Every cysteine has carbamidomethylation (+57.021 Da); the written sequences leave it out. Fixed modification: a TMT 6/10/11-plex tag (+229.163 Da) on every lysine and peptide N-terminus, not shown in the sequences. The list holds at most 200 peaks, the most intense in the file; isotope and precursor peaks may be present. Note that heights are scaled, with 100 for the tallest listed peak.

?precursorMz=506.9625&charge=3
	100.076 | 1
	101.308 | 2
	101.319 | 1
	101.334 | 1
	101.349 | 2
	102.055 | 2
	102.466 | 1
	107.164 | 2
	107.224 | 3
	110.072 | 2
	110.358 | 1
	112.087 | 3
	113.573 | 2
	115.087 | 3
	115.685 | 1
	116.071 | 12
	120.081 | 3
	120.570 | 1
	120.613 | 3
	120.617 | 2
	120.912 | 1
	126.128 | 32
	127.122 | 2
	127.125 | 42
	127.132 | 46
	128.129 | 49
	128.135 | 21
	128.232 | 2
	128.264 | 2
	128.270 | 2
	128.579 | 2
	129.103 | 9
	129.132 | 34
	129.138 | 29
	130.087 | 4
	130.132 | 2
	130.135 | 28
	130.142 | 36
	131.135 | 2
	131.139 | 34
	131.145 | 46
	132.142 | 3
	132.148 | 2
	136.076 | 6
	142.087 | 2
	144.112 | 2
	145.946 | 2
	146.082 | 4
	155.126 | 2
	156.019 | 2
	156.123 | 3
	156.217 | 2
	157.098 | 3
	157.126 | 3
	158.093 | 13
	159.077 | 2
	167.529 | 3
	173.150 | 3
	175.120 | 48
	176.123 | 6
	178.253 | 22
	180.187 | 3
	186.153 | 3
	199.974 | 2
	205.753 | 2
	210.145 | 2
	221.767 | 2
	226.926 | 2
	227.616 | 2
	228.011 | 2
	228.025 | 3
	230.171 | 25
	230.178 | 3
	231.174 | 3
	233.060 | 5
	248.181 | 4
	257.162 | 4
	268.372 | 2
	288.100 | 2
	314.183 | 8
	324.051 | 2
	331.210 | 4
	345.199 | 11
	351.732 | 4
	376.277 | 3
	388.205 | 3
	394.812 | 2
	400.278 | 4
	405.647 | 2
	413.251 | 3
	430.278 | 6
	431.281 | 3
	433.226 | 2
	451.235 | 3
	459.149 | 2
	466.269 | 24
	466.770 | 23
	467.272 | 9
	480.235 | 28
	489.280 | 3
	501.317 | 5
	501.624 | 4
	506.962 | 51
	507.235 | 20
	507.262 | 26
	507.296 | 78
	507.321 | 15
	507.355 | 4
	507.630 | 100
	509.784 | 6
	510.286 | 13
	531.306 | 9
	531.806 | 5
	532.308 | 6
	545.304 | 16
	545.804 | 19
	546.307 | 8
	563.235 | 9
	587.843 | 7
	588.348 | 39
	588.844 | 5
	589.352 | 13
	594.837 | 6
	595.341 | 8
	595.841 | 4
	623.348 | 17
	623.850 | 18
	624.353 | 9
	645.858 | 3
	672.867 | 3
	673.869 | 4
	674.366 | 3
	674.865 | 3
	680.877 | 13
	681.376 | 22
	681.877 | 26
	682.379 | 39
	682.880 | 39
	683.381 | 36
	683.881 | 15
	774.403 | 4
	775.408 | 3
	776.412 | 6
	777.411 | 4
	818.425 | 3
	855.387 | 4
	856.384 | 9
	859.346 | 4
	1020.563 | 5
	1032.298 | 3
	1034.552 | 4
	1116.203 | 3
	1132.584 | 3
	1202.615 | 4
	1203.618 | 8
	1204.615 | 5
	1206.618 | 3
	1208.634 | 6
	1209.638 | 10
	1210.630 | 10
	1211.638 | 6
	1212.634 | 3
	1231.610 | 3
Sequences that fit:
#1 DKNDSAVGVR: 0.99
PTMs: only the fixed ones
Monoisotopic mass: 1517.8567 Da
Precursor mass error: +5.9 ppm
Matched intensity: 61%
Cleavages seen: 8 of 9
From protein: Dimethylsulfoxide reductase, chain B (Dhaf_4569, B8FWS2)
Taxon: Desulfitobacterium hafniense
Residues whose order the peaks leave open: N3-D4
Ion assignments: 175.120 y1; 331.210 y3; 430.278 y4; 501.317 y5; 588.348 y6; 587.843 y9²⁺; 345.199 b1; 351.732 b2²⁺; 466.269 b4²⁺; 509.784 b5²⁺; 545.304 b6²⁺; 594.837 b7²⁺; 623.348 b8²⁺; 158.093 y1-NH3; 257.162 y2-NH3; 314.183 y3-NH3; 413.251 y4-NH3; 506.962 prec³⁺; 674.366 int. KNDS; 112.087 imm R-NH3; 230.171 intact tag; 126.128 reporter ion; 127.122 reporter ion; 127.125 reporter ion; 127.132 reporter ion; 128.129 reporter ion; 128.135 reporter ion; 129.132 reporter ion; 129.138 reporter ion; 130.132 reporter ion; 130.135 reporter ion; 130.142 reporter ion; 131.135 reporter ion; 131.139 reporter ion; 131.145 reporter ion; 132.142 reporter ion M+1; 132.148 reporter ion M+1; 176.123 y1 M+1; 231.174 intact tag M+1; 431.281 y4 M+1; 466.770 b4²⁺ M+1; 467.272 b4²⁺ M+2; 507.296 prec³⁺ M+1; 507.630 prec³⁺ M+2; 545.804 b6²⁺ M+1; 546.307 b6²⁺ M+2; 589.352 y6 M+1; 595.341 b7²⁺ M+1; 595.841 b7²⁺ M+2; 623.850 b8²⁺ M+1; 624.353 b8²⁺ M+2

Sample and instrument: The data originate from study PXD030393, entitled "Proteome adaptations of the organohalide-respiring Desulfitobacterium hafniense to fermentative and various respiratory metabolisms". The sample was sourced from Desulfitobacterium hafniense DCB-2. Sample details: strain: DCB-2; material: cells; extract: OFF-Gel peptide fraction; fraction: 06. Proteins were digested with trypsin. The measurements used Orbitrap Fusion Lumos as the mass spectrometer and HCD for fragmentation.